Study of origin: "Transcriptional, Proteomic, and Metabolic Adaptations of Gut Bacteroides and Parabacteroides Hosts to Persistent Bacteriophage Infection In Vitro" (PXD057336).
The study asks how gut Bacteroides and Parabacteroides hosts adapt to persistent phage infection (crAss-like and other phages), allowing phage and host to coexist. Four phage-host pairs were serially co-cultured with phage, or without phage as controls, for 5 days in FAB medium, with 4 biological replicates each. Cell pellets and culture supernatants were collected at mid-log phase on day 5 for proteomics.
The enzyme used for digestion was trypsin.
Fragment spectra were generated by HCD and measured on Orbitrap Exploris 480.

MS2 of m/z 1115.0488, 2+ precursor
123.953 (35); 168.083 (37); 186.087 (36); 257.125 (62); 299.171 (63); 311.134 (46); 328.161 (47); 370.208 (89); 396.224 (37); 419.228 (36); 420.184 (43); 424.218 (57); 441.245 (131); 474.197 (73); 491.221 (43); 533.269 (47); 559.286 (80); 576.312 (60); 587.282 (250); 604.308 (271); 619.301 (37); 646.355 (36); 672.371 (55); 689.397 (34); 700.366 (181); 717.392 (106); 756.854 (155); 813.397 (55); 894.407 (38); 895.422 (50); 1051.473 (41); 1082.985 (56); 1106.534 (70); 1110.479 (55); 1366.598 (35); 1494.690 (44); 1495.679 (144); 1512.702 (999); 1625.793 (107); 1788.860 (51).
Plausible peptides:
* LANAAYIPQND[-18.0106]NTNKTDQQK: 20%
* LANAAYIPQNDNT[-18.0106]NKTDQQK: 10%
Matched peaks, assuming the first: 619.301 (y5+), 587.282 (y10++), 1512.702 (y13+), 756.854 (y13++), 1625.793 (y14+), 813.397 (y14++), 1788.860 (y15+), 299.171 (b3+), 370.208 (b4+), 441.245 (b5+), 604.308 (b6+), 717.392 (b7+), 1494.690 (y13-H2O+), 1495.679 (y13-NH3+), 424.218 (b5-NH3+), 700.366 (b7-NH3+), 576.312 (a6+), 689.397 (a7+), 1106.534 (prec-NH3++), 186.087 (int AN), 257.125 (int QQ), 328.161 (int ANAA), 419.228 (int AAYI), 420.184 (int NAAY)